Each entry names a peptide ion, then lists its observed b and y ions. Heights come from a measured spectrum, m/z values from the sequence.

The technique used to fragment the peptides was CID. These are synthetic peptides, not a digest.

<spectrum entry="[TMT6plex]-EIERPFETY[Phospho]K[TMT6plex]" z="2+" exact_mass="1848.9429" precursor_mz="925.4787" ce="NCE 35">
<Mz>359.213 376.276 472.297 501.285 547.262 565.806 601.339 616.330 619.305 625.313 720.353 737.844 746.376 757.441 849.396 854.493 996.464 1001.562 1093.517 1130.604 1231.652 1249.618 1378.661 1474.682 1491.745</Mz>
<y>28 19 14 2 2 3 62 12 14 10 59 6 86 80 7 47 20 24 100 73 15 31 7 9 12</y>
<assignment>"b1" "y1" "b2" "b6²⁺" "y6²⁺" "b7²⁺" "b3" "b8²⁺" "y2" "y7²⁺" "y3" "b9²⁺" "y9²⁺" "b4" "y4" "b5" "y5" "b6" "y6" "b7" "b8" "y7" "y8" "b9" "y9"</assignment>
</spectrum>

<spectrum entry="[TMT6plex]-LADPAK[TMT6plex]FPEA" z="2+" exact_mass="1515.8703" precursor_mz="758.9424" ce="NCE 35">
<Mz>316.150 343.254 414.291 463.219 527.837 529.318 587.819 601.371 649.897 697.408 714.419 820.477 891.514 988.567 1054.666 1103.593 1174.631 1201.734</Mz>
<y>1 7 6 2 21 96 8 26 2 2 21 3 1 100 3 5 6 3</y>
<assignment>"y3" "b1" "b2" "y4" "b6²⁺" "b3" "y9²⁺" "b7²⁺" "b8²⁺" "b5" "b9²⁺" "y5" "y6" "y7" "b6" "y8" "y9" "b7"</assignment>
</spectrum>

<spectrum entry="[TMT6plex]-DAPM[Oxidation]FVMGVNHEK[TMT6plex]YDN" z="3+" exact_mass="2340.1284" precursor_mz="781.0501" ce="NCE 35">
<Mz>345.197 416.234 513.287 517.759 574.780 624.315 652.825 660.322 718.346 722.849 768.409 787.371 807.391 841.414 897.452 906.459 914.932 963.458 998.977 1034.510 1037.500 1047.531 1094.521 1148.553 1193.590 1247.622 1304.643 1307.633 1435.684</Mz>
<y>29 36 7 43 64 21 71 93 57 57 71 21 71 14 100 71 14 29 36 93 43 14 57 79 43 7 36 29 14</y>
<assignment>"b1" "b2" "b3" "y6²⁺" "y7²⁺" "y8²⁺" "y9²⁺" "b4" "y10²⁺" "b11²⁺" "y4" "b12²⁺" "b5" "y12²⁺" "y5" "b6" "y13²⁺" "y14²⁺" "y15²⁺" "y6" "b7" "b14²⁺" "b8" "y7" "b9" "y8" "y9" "b10" "y10"</assignment>
</spectrum>

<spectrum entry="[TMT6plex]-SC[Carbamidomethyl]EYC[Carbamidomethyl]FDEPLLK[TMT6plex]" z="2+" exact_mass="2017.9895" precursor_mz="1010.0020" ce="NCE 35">
<Mz>317.202 376.276 477.233 489.360 602.444 606.275 699.497 769.339 828.539 929.369 943.566 1076.438 1090.635 1191.465 1250.665 1320.507 1413.729 1417.560 1530.644 1542.771 1643.728 1702.802</Mz>
<y>2 24 4 16 4 19 65 14 54 16 11 9 10 100 12 47 12 2 11 2 12 3</y>
<assignment>"b1" "y1" "b2" "y2" "y3" "b3" "y4" "b4" "y5" "b5" "y6" "b6" "y7" "b7" "y8" "b8" "y9" "b9" "b10" "y10" "b11" "y11"</assignment>
</spectrum>

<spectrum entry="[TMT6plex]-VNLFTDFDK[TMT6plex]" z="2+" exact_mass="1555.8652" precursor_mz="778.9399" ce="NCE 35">
<Mz>329.239 376.276 377.203 443.282 491.303 556.366 557.803 638.371 703.434 753.398 804.482 854.446 919.509 1001.514 1066.577 1114.598 1181.604 1228.641</Mz>
<y>21 100 20 28 9 28 10 93 28 14 9 28 91 34 6 10 80 32</y>
<assignment>"b1" "y1" "y4²⁺" "b2" "y2" "b3" "y7²⁺" "y3" "b4" "y4" "b5" "y5" "b6" "y6" "b7" "y7" "b8" "y8"</assignment>
</spectrum>

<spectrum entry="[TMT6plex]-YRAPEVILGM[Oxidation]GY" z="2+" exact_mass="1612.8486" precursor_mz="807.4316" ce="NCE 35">
<Mz>239.103 386.138 393.234 443.159 473.271 529.813 549.335 556.244 586.355 614.866 620.372 669.328 688.384 716.895 717.424 768.396 846.467 945.536 994.491 1058.620 1065.529 1171.704 1221.630 1228.725 1375.760</Mz>
<y>3 9 7 7 12 50 17 20 100 69 17 13 74 83 50 11 31 42 10 92 6 80 7 28 2</y>
<assignment>"y2" "y3" "b1" "y4" "b6²⁺" "b7²⁺" "b2" "y5" "b8²⁺" "b9²⁺" "b3" "y6" "b10²⁺" "b11²⁺" "b4" "y7" "b5" "b6" "y9" "b7" "y10" "b8" "y11" "b9" "b10"</assignment>
</spectrum>

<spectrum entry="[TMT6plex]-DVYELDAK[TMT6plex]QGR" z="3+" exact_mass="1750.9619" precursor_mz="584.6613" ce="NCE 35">
<Mz>175.119 345.197 359.232 360.199 394.751 444.266 452.264 508.806 573.327 607.329 654.859 696.892 704.393 736.371 760.922 788.494 789.432 849.456 903.521 964.482</Mz>
<y>1 6 1 2 100 6 5 19 4 5 4 13 16 18 8 5 14 2 1 32</y>
<assignment>"y1" "b1" "y4²⁺" "y3" "y5²⁺" "b2" "y6²⁺" "y7²⁺" "y8²⁺" "b3" "y9²⁺" "b8²⁺" "y10²⁺" "b4" "b9²⁺" "y5" "b10²⁺" "b5" "y6" "b6"</assignment>
</spectrum>

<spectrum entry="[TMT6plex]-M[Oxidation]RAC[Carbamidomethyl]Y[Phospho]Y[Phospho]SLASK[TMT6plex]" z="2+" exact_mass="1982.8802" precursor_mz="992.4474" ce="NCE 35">
<Mz>367.734 376.276 377.206 463.308 489.249 533.307 534.345 604.344 610.764 625.721 647.429 669.237 690.779 725.779 734.461 761.297 764.375 804.813 977.491 1007.404 1220.520 1250.434 1337.466 1380.551 1450.550 1451.588 1521.587 1607.689 1608.619</Mz>
<y>3 100 30 86 3 55 70 53 9 3 23 3 18 4 40 7 35 19 17 11 16 17 16 10 28 57 51 16 27</y>
<assignment>"y5²⁺" "y1" "b1" "y2" "y6²⁺" "b2" "y3" "b3" "y7²⁺" "b6²⁺" "y4" "b7²⁺" "y8²⁺" "b8²⁺" "y5" "b9²⁺" "b4" "b10²⁺" "y6" "b5" "y7" "b6" "b7" "y8" "b8" "y9" "b9" "y10" "b10"</assignment>
</spectrum>

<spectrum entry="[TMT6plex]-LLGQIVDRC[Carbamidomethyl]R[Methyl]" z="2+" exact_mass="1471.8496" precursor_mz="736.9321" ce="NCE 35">
<Mz>343.254 349.165 456.338 505.266 513.360 562.853 565.809 620.293 641.418 642.868 719.362 754.502 853.571 968.598 1017.526 1124.699 1130.610 1284.730</Mz>
<y>16 17 11 43 4 7 2 2 12 19 32 9 8 100 6 2 10 5</y>
<assignment>"b1" "y2" "b2" "y3" "b3" "b8²⁺" "y9²⁺" "y4" "b4" "b9²⁺" "y5" "b5" "b6" "b7" "y8" "b8" "y9" "b9"</assignment>
</spectrum>

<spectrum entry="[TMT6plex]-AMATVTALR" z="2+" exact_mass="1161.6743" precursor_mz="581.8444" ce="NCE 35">
<Mz>175.119 288.203 301.207 330.706 359.240 431.744 432.248 460.288 503.285 559.356 604.333 660.404 703.401 731.441 804.449 862.482 875.486 988.570</Mz>
<y>21 4 34 1 7 9 24 10 46 100 35 28 37 43 37 56 51 46</y>
<assignment>"y1" "y2" "b1" "y6²⁺" "y3" "y8²⁺" "b2" "y4" "b3" "y5" "b4" "y6" "b5" "y7" "b6" "y8" "b7" "b8"</assignment>
</spectrum>

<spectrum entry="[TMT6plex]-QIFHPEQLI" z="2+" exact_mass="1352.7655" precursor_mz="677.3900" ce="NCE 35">
<Mz>358.229 373.245 378.224 471.313 491.271 555.301 599.340 611.843 618.381 736.399 755.440 883.467 981.536</Mz>
<y>1 2 5 3 12 69 27 100 9 2 47 1 6</y>
<assignment>"b1" "y3" "b4²⁺" "b2" "b6²⁺" "b7²⁺" "y5" "b8²⁺" "b3" "y6" "b4" "y7" "b6"</assignment>
</spectrum>